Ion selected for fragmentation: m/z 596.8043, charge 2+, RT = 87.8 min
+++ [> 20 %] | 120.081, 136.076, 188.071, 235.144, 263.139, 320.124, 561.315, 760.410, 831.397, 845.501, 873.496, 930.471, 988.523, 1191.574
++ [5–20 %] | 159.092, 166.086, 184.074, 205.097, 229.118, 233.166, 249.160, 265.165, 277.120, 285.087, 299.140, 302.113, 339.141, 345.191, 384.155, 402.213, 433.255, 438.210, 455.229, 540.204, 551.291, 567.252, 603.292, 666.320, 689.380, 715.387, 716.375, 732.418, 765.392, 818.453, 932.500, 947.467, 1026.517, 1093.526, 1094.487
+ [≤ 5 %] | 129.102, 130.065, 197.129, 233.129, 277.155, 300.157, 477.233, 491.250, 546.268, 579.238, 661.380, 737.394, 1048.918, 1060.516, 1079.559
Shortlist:
1. VYVDLGGSHVF | firm
Molecular formula: C56H81N13O16
Share of listed intensity explained: 32%
Cleavages seen: 8 of 10
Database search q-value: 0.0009
From protein: Ribosome biogenesis protein BMS1 homolog (BMS1, Q14692)
Taxon: Homo sapiens
Observed mass: 1191.594 Da
Order taken from the database: G7-S8, H9-V10
Assignments: y1 (166.086) | y3 (402.213) | y5 (546.268) | y6 (603.292) | y7 (716.375) | y8 (831.397) | y9 (930.471) | y10 (1093.526) | b2 (263.139) | b4 (477.233) | a2 (235.144) | internal-GGSH (339.141) | internal-YVDL (491.250) | imm F (120.081) | imm Y (136.076)
Probable co-eluting peptide: RYLQQALDW (2+), giving y1 (205.097) | y2 (320.124) | b3 (433.255) | b4 (561.315) | b6 (760.410) | b7 (873.496) | b8 (988.523)

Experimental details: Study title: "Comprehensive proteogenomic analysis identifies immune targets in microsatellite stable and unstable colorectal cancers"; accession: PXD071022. Sample origin: Homo sapiens. Sample details: material: primary tumor tissue (large intestine); clinical group: colorectal adenocarcinoma; extract: HLA class I peptides (W6/32 immunoprecipitation). No protease was added before measurement. Spectra were acquired on Orbitrap Ascend.